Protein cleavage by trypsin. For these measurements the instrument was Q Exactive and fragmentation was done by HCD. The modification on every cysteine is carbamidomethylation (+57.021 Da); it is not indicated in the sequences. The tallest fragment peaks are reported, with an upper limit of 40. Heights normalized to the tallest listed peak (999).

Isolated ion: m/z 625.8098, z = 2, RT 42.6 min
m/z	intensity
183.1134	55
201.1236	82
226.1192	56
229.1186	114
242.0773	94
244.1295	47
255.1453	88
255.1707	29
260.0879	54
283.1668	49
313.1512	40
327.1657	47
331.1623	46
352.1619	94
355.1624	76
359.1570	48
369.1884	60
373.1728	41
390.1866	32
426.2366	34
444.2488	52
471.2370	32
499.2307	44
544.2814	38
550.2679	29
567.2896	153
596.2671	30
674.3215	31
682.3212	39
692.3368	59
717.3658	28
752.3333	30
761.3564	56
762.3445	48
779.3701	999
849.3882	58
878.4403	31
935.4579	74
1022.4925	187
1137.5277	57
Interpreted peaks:
567.2896,y5
682.3212,y6 +D
779.3701,y7 +P
390.1866,y7^2+
878.4403,y8 +V
935.4579,y9 +G
1022.4925,y10 +S
1137.5277,y11 +D
229.1186,b2 +LD
373.1728,b4 +SG
550.2679,y5-NH3
761.3564,y7-H2O
762.3445,y7-NH3
355.1624,b4-H2O
201.1236,a2
226.1192,int. SGV-H2O
242.0773,int. DSG-H2O
244.1295,int. SGV
260.0879,int. DSG
359.1570,int. DSGV
369.1884,int. PDR
Peptide candidates:
#1 LDSGVPDRFTGS, probability 90%
Mods: none | Formula: C53H83N15O20 | Error: +8.9 ppm | Measured neutral mass: 1249.605 Da | Specificity: one end was not made by the enzyme